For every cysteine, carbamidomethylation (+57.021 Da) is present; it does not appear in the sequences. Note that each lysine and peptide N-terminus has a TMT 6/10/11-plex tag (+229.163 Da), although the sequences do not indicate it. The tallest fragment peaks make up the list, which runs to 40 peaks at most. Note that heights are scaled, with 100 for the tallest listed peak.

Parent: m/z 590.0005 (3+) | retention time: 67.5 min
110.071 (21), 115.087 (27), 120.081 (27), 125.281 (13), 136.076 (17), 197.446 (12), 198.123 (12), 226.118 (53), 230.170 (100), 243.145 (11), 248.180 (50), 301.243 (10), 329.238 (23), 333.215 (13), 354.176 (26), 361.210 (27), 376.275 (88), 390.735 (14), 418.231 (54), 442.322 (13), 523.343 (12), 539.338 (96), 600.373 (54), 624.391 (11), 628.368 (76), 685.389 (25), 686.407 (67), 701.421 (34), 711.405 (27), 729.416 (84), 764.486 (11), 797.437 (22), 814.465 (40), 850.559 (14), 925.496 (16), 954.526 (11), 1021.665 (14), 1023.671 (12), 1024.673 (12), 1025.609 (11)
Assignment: MGPLTPQQFYK
How sure: 99%
Calculated monoisotopic mass: 1766.9795 Da
Bonds covered: 8 of 10
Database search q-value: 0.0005
Protein: Bleomycin hydrolase (BLMH, A0A8C5BWH2)
Neutral mass: 1766.980 Da
Order taken from the database: P3-L4, P6-Q7
Explained peaks:
110.071 21 none
115.087 27 none
120.081 27 imm(F)
125.281 13 none
136.076 17 imm(Y)
197.446 12 none
198.123 12 internal-PQ-CO
226.118 53 internal-PQ
230.170 100 tag ion
243.145 11 none
248.180 50 none
301.243 10 none
329.238 23 none
333.215 13 a1
354.176 26 internal-PQQ
361.210 27 b1
376.275 88 y1
390.735 14 none
418.231 54 b2
442.322 13 none
523.343 12 none
539.338 96 y2
600.373 54 a4
624.391 11 none
628.368 76 b4
685.389 25 none
686.407 67 y3
701.421 34 a5
711.405 27 b5-H2O
729.416 84 b5
764.486 11 none
797.437 22 y4-NH3
814.465 40 y4
850.559 14 none
925.496 16 y5-NH3
954.526 11 b7
1021.665 14 none
1023.671 12 none
1024.673 12 none
1025.609 11 none

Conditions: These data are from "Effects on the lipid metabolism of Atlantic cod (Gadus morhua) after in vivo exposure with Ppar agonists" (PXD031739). The biological material was derived from Gadus morhua. Conditions of this sample: material: liver. Digestion protease: trypsin. Fragment spectra were generated by HCD and measured on Q Exactive.